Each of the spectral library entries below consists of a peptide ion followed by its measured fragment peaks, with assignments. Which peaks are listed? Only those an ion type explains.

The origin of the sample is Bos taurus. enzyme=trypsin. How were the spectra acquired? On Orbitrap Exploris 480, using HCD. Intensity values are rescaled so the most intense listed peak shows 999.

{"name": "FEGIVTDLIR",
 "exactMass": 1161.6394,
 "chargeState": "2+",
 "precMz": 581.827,
 "data": [[120.081, 999, "immonium F"], [143.118, 126, "int(GI-CO)"], [158.092, 19, "y1-NH3"], [171.113, 54, "int(GI)"], [173.129, 30, "int(VT-CO)"], [175.119, 174, "y1"], [187.071, 23, "int(EG)"], [199.180, 49, "int(LI-CO)"], [201.123, 22, "int(VT)"], [227.175, 20, "int(LI)"], [229.118, 19, "int(DL)"], [249.123, 502, "a2"], [270.181, 15, "int(GIV)"], [271.176, 19, "y2-NH3"], [277.118, 310, "b2"], [288.203, 26, "y2"], [300.155, 26, "int(EGI)"], [316.150, 33, "int(VTD)"], [330.166, 25, "int(TDL)"], [334.140, 315, "b3"], [401.287, 139, "y3"], [429.236, 15, "int(IVTD)"], [499.290, 17, "y4-NH3"], [516.313, 71, "y4"], [600.338, 19, "y5-NH3"], [617.362, 271, "y5"], [716.430, 600, "y6"], [829.516, 82, "y7"], [868.526, 15, "y8-H2O"], [886.536, 826, "y8"], [997.572, 36, "y9-H2O"], [1015.578, 137, "y9"]]}
Match confidence: 99%

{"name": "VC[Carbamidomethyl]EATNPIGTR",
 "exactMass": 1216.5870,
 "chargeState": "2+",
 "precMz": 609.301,
 "data": [[133.043, 310, "immonium C(cam)"], [158.092, 49, "y1-NH3"], [175.119, 292, "y1"], [232.111, 203, "a2"], [260.106, 366, "b2"], [276.168, 45, "y2"], [333.188, 161, "y3"], [361.117, 183, "int(C[Carbamidomethyl]EA)"], [384.187, 72, "int(ATNP)"], [389.149, 132, "b3"], [446.273, 43, "y4"], [460.186, 46, "b4"], [543.325, 644, "y5"], [550.761, 43, "y10-H2O++"], [551.260, 50, "y10-H2O++ M+1"], [640.342, 44, "y6-NH3"], [657.368, 304, "y6"], [758.416, 513, "y7"], [811.442, 43, "y8-H2O"], [829.452, 681, "y8"], [940.487, 112, "y9-H2O"], [958.495, 999, "y9"], [1118.525, 130, "y10"]]}
Match confidence: 99%

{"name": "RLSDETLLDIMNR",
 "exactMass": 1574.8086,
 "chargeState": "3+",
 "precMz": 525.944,
 "data": [[112.087, 101, "immonium R-NH3"], [175.119, 269, "y1"], [272.135, 110, "y2-NH3"], [289.162, 105, "y2"], [403.174, 78, "y3-NH3"], [420.202, 383, "y3"], [472.251, 261, "b4"], [533.286, 535, "y4"], [601.295, 321, "b5"], [648.311, 999, "y5"], [674.349, 177, "a6"], [684.331, 419, "b6-H2O"], [702.342, 764, "b6"], [761.397, 639, "y6"], [787.431, 385, "a7"], [815.425, 527, "b7"], [874.474, 75, "y7"], [1043.535, 188, "b9"]]}
Match confidence: 99%

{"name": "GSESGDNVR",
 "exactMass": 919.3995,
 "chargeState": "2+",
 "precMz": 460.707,
 "data": [[112.087, 22, "immonium R-NH3"], [117.066, 227, "a2"], [127.050, 246, "b2-H2O"], [145.060, 226, "b2"], [157.108, 32, "y1-H2O"], [158.092, 50, "y1-NH3"], [175.119, 288, "y1"], [189.086, 112, "int(SE-CO)"], [199.071, 133, "int(SE-H2O)"], [217.082, 98, "int(SE)"], [256.092, 147, "b3-H2O"], [257.160, 31, "y2-NH3"], [274.103, 26, "b3"], [274.186, 70, "y2"], [287.098, 17, "int(GDN)"], [324.159, 21, "y6++"], [343.124, 24, "b4-H2O"], [371.201, 32, "y3-NH3"], [374.130, 26, "int(SGDN)"], [388.229, 270, "y3"], [423.189, 24, "y8-H2O++"], [451.699, 33, "precursor-H2O++"], [486.230, 19, "y4-NH3"], [503.256, 108, "y4"], [543.249, 37, "y5-NH3"], [560.278, 481, "y5"], [629.298, 51, "y6-H2O"], [630.285, 30, "y6-NH3"], [647.310, 999, "y6"], [758.341, 159, "y7-H2O"], [776.352, 278, "y7"]]}
Match confidence: 99%